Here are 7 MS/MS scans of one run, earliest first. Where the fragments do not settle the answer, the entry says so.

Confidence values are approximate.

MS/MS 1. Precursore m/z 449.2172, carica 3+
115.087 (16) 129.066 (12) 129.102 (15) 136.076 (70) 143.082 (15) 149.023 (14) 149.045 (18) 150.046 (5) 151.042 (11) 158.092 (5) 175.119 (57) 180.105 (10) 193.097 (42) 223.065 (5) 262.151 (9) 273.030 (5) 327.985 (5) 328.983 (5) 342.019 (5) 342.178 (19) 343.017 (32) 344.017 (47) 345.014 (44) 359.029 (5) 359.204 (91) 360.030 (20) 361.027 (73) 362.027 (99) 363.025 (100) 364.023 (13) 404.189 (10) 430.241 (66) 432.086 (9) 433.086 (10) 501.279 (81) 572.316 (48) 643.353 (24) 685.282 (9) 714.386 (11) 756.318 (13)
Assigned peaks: 129.066 [b2]; 158.092 [a3]; 175.119 [y1]; 180.105 [y3^2]; 262.151 [y2]; 342.178 [y3-NH3]; 359.204 [y3]; 430.241 [y4]; 501.279 [y5]; 572.316 [y6]; 643.353 [y7]; 685.282 [b8-H2O]; 714.386 [y8]; 756.318 [b9-H2O]
Candidate peptides:
- GAGSEETAAAAAPSR [99%]
Mods: none
Calculated monoisotopic mass: 1344.6270 Da
Error: +2.1 ppm
Matched intensity: 40%
From protein: AP-3 complex subunit beta-2 (AP3B2, Q13367)
Position in protein: 279-293
Neutral mass: 1344.630 Da

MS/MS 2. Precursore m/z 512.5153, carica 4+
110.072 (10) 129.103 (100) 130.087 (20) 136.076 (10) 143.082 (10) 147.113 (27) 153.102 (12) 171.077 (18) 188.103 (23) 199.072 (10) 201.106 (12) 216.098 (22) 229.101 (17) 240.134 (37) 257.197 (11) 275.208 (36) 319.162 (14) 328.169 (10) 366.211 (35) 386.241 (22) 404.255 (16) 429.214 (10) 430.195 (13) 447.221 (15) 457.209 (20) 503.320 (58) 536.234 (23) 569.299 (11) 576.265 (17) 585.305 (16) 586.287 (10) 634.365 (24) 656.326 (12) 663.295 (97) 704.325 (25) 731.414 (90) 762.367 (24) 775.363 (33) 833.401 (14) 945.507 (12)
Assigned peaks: 129.103 [y1-H2O]; 130.087 [y1-NH3]; 147.113 [y1]; 188.103 [a2]; 199.072 [b2-NH3]; 216.098 [b2]; 257.197 [y2-H2O]; 275.208 [y2]; 328.169 [int VPM]; 366.211 [y6^2]; 386.241 [y3-H2O]; 404.255 [y3]; 503.320 [y4]; 585.305 [int PMVEK]; 634.365 [y5]; 731.414 [y6]; 945.507 [y8]
Candidate peptides:
- NTETSKSPEKDVPMVEKK [90%]
Mods: none
Calculated monoisotopic mass: 2046.0303 Da
Error: +0.9 ppm
Matched intensity: 53%
From protein: AP-3 complex subunit delta-1 (AP3D1, O14617)
Position in protein: 823-840
Neutral mass: 2046.032 Da

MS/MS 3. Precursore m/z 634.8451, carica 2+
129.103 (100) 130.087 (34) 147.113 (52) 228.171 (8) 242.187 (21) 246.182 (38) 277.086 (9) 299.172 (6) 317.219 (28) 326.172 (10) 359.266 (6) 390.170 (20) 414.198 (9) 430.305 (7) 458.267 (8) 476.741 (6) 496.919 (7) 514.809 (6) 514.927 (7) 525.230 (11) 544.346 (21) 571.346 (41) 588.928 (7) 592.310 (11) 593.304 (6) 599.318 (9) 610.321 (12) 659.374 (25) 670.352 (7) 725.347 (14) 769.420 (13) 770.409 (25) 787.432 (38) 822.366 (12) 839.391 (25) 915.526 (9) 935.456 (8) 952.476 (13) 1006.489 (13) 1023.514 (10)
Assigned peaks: 129.103 [y1-H2O]; 130.087 [y1-NH3]; 147.113 [y1]; 228.171 [y2-H2O]; 242.187 [int LK]; 246.182 [y2]; 299.172 [int NIA]; 317.219 [y3]; 326.172 [a3]; 414.198 [int DNIA]; 430.305 [y4]; 458.267 [y8^2]; 476.741 [b8^2]; 514.809 [y9^2]; 544.346 [y5]; 592.310 [b5-H2O]; 610.321 [b5]; 659.374 [y6]; 725.347 [b6]; 769.420 [y7-H2O]; 770.409 [y7-NH3]; 787.432 [y7]; 822.366 [b7-NH3]; 839.391 [b7]; 915.526 [y8]; 935.456 [b8-NH3]; 952.476 [b8]; 1006.489 [b9-NH3]; 1023.514 [b9]
Candidate peptides:
- (pyro)-QELKQDNIAVK [99%]
Mods: cyclisation to pyroglutamate on the N-terminus
Calculated monoisotopic mass: 1267.6772 Da
Error: -1.2 ppm
Matched intensity: 82%
From protein: AP-3 complex subunit delta-1 (AP3D1, O14617)
Position in protein: 45-55
Neutral mass: 1267.676 Da

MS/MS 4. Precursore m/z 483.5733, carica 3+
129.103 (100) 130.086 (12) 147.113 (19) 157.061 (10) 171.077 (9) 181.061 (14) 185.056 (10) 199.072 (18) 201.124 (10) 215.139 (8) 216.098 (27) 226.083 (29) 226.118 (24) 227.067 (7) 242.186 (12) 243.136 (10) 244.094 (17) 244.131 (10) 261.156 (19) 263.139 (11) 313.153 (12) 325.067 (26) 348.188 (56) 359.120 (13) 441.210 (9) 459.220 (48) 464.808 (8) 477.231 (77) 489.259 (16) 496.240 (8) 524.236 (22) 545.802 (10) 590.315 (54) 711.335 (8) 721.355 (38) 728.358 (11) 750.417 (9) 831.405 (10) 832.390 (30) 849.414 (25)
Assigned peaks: 129.103 [y1-H2O]; 130.086 [y1-NH3]; 147.113 [y1]; 215.139 [int LE-CO]; 216.098 [a2]; 226.083 [b2-H2O]; 227.067 [b2-NH3]; 242.186 [int LK]; 243.136 [int LE]; 244.094 [b2]; 244.131 [y2-NH3]; 261.156 [y2]; 348.188 [y3]; 359.120 [b3]; 459.220 [y4-H2O]; 477.231 [y4]; 489.259 [y8^2]; 545.802 [y9^2]; 590.315 [y5]; 711.335 [b6-NH3]; 721.355 [y6]; 728.358 [b6]; 831.405 [y7-H2O]; 832.390 [y7-NH3]; 849.414 [y7]
Candidate peptides:
- NEDLKQMLESNK [99%]
Mods: none
Calculated monoisotopic mass: 1447.6977 Da
Error: +0.3 ppm
Matched intensity: 77%
From protein: AP-3 complex subunit beta-1 (AP3B1, O00203)
Position in protein: 44-55
Neutral mass: 1447.698 Da

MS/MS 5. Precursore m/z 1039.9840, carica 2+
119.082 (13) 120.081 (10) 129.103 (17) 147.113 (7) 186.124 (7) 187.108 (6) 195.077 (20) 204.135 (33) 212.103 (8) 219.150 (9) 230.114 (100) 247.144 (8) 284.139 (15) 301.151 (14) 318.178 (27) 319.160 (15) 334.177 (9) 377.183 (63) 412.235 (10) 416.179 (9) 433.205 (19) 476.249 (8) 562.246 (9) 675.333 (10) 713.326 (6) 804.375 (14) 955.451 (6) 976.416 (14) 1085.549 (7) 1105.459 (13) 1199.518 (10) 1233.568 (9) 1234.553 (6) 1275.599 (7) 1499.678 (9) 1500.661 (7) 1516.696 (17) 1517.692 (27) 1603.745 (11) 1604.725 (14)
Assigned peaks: 120.081 [F immonium]; 129.103 [y1-H2O]; 147.113 [y1]; 186.124 [y2-H2O]; 187.108 [y2-NH3]; 204.135 [y2]; 212.103 [b2-H2O]; 219.150 [int FV-CO]; 230.114 [b2]; 247.144 [int FV]; 284.139 [int PW]; 301.151 [y3-NH3]; 318.178 [y3]; 334.177 [int FVS]; 377.183 [b3]; 412.235 [int PWK]; 416.179 [y4-NH3]; 433.205 [y4]; 476.249 [b4]; 562.246 [y5]; 675.333 [y6]; 713.326 [int PWKEGD]; 804.375 [y7]; 976.416 [y9]; 1085.549 [b9-H2O]; 1105.459 [y10]; 1233.568 [y11]; 1275.599 [b11]; 1499.678 [y13-NH3]; 1516.696 [y13]; 1517.692 [y13 M+1]
Candidate peptides:
- TQFVSPWKEGDELEDNGK [99%]
Mods: none
Calculated monoisotopic mass: 2077.9593 Da
Error: -2.8 ppm
Matched intensity: 84%
From protein: AP-3 complex subunit beta-1 (AP3B1, O00203)
Position in protein: 254-271
Neutral mass: 2077.953 Da

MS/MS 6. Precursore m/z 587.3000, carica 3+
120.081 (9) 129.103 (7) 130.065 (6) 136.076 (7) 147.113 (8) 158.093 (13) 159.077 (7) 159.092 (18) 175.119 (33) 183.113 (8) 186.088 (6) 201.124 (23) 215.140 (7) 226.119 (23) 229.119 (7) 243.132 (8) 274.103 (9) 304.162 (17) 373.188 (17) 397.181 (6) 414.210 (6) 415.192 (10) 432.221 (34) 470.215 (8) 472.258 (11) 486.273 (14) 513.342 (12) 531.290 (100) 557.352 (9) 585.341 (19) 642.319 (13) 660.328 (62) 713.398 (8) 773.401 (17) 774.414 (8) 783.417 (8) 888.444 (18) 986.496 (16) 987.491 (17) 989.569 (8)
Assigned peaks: 120.081 [F immonium]; 158.093 [y1-NH3]; 159.077 [int SA]; 175.119 [y1]; 201.124 [int VQ(deam)-CO]; 215.140 [int LE-CO]; 226.119 [int PQ]; 229.119 [int VQ(deam)]; 243.132 [int LE]; 274.103 [int SAD]; 304.162 [y2]; 373.188 [int PQF]; 414.210 [y3-H2O]; 415.192 [y3-NH3]; 432.221 [y3]; 472.258 [int PQFV]; 486.273 [b4]; 531.290 [y4]; 585.341 [b5]; 642.319 [y5-H2O]; 660.328 [y5]; 888.444 [y7]
Candidate peptides:
- LPQFVQ(deam)SADLEVQER [80%]
- LPQFVQSADLEVQER selected as M+1 [15%]
The 1 Da shift has two readings: isotope or deamidation.
From protein: AP-3 complex subunit delta-1 (AP3D1, O14617)
Position in protein: 557-571
Neutral mass: 1758.878 Da

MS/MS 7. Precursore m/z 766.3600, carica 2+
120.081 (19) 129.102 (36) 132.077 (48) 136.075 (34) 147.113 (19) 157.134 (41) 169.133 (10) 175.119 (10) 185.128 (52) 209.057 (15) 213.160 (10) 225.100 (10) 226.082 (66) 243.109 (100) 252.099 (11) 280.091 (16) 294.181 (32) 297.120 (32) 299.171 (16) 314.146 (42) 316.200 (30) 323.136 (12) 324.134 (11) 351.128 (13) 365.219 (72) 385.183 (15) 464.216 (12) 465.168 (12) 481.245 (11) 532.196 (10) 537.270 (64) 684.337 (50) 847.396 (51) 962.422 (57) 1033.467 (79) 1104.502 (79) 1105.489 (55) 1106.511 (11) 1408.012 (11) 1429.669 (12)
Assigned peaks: 120.081 [F immonium]; 129.102 [y1-H2O]; 136.075 [Y immonium]; 147.113 [y1]; 157.134 [a2]; 185.128 [b2]; 294.181 [y2]; 299.171 [b3]; 365.219 [y3]; 481.245 [b5-H2O]; 537.270 [y5]; 684.337 [y6]; 847.396 [y7]; 962.422 [y8]; 1033.467 [y9]; 1104.502 [y10]
Candidate peptides:
- LANQ(deam)AADYFGDAFK [60%]
- LANQAADYFGDAFK selected as M+1 [30%]
- LAN(deam)QAADYFGDAFK [5%]
From protein: Programmed cell death 6-interacting protein (PDCD6IP, Q8WUM4)
Position in protein: 216-229
Neutral mass: 1530.705 Da

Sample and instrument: The sample was obtained from Homo sapiens. Proteolysis: trypsin. The method of fragmentation was HCD.